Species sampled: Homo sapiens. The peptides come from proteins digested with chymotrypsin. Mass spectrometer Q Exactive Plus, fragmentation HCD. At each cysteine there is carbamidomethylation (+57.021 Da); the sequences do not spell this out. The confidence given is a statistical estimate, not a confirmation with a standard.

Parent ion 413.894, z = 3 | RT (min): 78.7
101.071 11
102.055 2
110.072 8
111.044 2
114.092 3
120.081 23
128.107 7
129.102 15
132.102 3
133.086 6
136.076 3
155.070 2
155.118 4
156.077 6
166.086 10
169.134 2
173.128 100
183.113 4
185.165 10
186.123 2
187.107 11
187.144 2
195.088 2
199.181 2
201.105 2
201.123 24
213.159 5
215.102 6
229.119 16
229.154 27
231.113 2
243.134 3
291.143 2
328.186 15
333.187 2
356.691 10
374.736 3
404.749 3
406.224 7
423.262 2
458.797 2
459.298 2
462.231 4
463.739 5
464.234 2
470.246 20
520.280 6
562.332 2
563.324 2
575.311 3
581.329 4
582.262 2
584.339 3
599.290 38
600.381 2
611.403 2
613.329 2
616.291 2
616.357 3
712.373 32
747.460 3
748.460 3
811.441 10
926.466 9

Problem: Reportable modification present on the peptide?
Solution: No, none to report.

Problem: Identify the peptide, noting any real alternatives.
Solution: TVLDVLEGRTH [99%]

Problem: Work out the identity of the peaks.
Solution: y1 (156.077), y4 (470.246), y5 (599.290), y6 (712.373), y6^2 (356.691), y7 (811.441), y7^2 (406.224), y8 (926.466), y8^2 (463.739), y9^2 (520.280), b2 (201.123), y5-NH3 (582.262), y5-H2O^2 (291.143), b2-H2O (183.113), a2 (173.128), internal VL-CO (185.165), internal DV-CO (187.107), internal VL (213.159), internal DV (215.102), internal LD (229.119), internal LE (243.134), internal VLD (328.186), E immonium (102.055), H immonium (110.072)

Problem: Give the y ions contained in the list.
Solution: y1, y4, y5, y6, y7, y8 and y9.

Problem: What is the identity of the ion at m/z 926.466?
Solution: m/z 926.466 is labelled y8, which refers to the last 8 residues (DVLEGRTH), charge 1+.